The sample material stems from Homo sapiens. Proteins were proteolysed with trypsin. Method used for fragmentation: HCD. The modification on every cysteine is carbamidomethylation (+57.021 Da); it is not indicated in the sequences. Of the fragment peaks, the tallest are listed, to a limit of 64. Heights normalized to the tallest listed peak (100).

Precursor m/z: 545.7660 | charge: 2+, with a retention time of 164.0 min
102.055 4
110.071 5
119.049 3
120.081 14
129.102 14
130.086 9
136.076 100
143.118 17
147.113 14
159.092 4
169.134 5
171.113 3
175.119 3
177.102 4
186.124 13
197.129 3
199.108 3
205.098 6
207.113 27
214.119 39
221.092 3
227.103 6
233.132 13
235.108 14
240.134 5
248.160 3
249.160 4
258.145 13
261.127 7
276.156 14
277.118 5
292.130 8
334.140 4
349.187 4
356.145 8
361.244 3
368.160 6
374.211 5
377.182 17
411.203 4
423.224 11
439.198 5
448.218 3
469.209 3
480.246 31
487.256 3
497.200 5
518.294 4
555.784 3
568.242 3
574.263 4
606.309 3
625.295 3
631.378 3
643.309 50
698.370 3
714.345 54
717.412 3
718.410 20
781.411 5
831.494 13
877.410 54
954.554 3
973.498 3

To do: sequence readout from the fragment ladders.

The precursor's neutral mass is 1089.517 Da, given m/z 545.7660 and charge 2+.

y ladder, starting at 19.018 for water plus a proton, read from the C-terminus:
y1 147.113: +128.095 = K
y2 276.156: +129.043 = E
y3 423.224: +147.068 = F
y4 480.246: +57.022 = G
y5 643.309: +163.063 = Y
y6 714.345: +71.036 = A
y7 877.410: +163.065 = Y
Delta (MH+ - last y): 213.11 = tentatively G + R, or N + V, order unknown

b ladder, starting at 1.007 for a proton, read from the N-terminus:
b2 214.119: +213.112 = tentatively G + R, or N + V, order unknown
b3 377.182: +163.063 = Y
b4 448.218: +71.036 = A

That gives <213.112>YAYGFEK; these steps do not settle the rest.

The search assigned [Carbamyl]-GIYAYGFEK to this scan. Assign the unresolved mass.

213.112 Da is [Carbamyl]-GI, whose residues add up to 213.111.
Calculated mass 1089.513 Da; observed 1089.517 Da.

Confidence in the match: 99%
What each peak is:
y1	147.113
y2	276.156
y3	423.224
y4	480.246
y5	643.309
y6	714.345
y7	877.410
b2	214.119
b3	377.182
b4	448.218
y1-H2O	129.102
y1-NH3	130.086
y2-H2O	258.145
y5-H2O	625.295
a2	186.124
a3	349.187
int. GF-CO	177.102
int. GF	205.098
int. YA-CO	207.113
int. YG	221.092
int. YA	235.108
int. FE	277.118
int. AYG	292.130
int. GFE	334.140
int. YGF	368.160
int. AYGF	439.198
int. YGFE	497.200
Imm-E	102.055
Imm-F	120.081
Imm-Y	136.076